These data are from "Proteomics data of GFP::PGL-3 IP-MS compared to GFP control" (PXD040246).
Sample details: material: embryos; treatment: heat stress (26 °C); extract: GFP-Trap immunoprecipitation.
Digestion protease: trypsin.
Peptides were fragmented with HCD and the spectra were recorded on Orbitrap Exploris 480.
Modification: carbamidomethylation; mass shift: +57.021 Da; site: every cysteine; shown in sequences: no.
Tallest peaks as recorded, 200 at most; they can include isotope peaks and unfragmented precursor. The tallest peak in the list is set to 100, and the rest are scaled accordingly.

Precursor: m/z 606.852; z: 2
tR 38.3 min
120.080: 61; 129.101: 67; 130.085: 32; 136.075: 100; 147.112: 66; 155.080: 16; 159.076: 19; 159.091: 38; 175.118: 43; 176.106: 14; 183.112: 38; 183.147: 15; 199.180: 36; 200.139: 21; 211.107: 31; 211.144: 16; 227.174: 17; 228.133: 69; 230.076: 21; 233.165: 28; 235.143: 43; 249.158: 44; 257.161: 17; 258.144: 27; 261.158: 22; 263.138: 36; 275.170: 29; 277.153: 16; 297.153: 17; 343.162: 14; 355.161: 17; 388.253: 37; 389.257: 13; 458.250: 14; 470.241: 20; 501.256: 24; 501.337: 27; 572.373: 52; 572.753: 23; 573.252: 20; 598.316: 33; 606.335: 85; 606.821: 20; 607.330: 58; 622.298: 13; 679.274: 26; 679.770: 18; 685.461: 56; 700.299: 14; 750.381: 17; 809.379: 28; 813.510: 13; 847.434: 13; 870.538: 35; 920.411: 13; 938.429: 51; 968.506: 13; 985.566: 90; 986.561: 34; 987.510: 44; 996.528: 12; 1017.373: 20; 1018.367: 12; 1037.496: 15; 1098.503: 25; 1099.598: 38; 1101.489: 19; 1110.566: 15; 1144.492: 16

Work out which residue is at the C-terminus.
Lysine, K.

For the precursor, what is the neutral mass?
M = (m/z − 1.00728) × 2 = 1211.689 Da.

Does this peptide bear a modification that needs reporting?
No modification to report.

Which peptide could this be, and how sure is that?
LNDGQLALLQK
How sure: 99%

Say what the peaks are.
y9 at 985.566, b2 at 228.133, y1-H2O at 129.101, y1 at 147.112, y6 at 685.461, y5 at 572.373, y10 at 1099.598, y3 at 388.253, y8 at 870.538, y9 M+1 at 986.561, y1-NH3 at 130.085, b2-NH3 at 211.107, y2 at 275.170, y2-NH3 at 258.144, y4 at 501.337, a2 at 200.139, y2-H2O at 257.161, b3 at 343.162, y3 M+1 at 389.257, y7 at 813.510

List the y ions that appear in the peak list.
y1, y2, y3, y4, y5, y6, y7, y8, y9 and y10.

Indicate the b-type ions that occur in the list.
b2 and b3.